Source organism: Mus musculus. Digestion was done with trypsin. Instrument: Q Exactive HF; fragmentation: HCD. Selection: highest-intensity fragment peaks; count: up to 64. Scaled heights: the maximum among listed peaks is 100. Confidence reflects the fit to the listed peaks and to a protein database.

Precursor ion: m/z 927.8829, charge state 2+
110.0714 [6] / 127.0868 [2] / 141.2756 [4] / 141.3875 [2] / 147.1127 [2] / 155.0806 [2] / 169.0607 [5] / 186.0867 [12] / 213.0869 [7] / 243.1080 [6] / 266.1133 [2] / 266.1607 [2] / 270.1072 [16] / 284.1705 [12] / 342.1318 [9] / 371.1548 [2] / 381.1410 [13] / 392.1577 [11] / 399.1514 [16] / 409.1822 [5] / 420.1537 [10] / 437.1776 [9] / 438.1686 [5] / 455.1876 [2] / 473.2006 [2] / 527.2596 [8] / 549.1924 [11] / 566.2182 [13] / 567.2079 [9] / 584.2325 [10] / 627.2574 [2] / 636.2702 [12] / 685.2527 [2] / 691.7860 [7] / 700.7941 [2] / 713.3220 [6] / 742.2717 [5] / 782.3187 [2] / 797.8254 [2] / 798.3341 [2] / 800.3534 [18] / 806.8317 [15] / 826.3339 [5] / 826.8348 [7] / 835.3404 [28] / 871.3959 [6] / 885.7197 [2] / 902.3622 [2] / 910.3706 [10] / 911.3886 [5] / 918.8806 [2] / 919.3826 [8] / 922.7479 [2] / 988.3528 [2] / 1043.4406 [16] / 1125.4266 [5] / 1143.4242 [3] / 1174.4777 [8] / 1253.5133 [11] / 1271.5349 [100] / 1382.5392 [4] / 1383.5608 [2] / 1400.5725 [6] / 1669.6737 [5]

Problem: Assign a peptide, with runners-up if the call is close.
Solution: GQGPDEPMDGASGENEHK
Match confidence: 0.99
Other contenders: none found

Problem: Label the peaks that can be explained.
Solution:
imm. H 110.0714
int(GP-CO) 127.0868
y1 147.1127
int(GP) 155.0806
b2-NH3 169.0607
b2 186.0867
int(PD) 213.0869
b3 243.1080
y2-H2O 266.1607
int(GPD) 270.1072
y2 284.1705
int(PDE) 342.1318
int(GPDE) 399.1514
b5-H2O 437.1776
b5 455.1876
y4 527.2596
b6-H2O 566.2182
b6-NH3 567.2079
b6 584.2325
y12-H2O(2+) 627.2574
y12(2+) 636.2702
int(PDEPMD) 685.2527
y13-H2O(2+) 691.7860
y13(2+) 700.7941
y6 713.3220
y15-H2O(2+) 797.8254
y15-H2O(2+)+i 798.3341
y7 800.3534
y15(2+) 806.8317
y16-H2O(2+) 826.3339
y16-NH3(2+) 826.8348
y16(2+) 835.3404
y8 871.3959
y9-NH3 911.3886
precursor-H2O(2+) 918.8806
y10 1043.4406
b12-NH3 1125.4266
y11 1174.4777
y12-H2O 1253.5133
y12 1271.5349
y13-NH3 1383.5608
y13 1400.5725
y16 1669.6737

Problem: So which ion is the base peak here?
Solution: mz=1271.5349; ion=y12; description=the last 12 residues (PMDGASGENEHK), charge 1+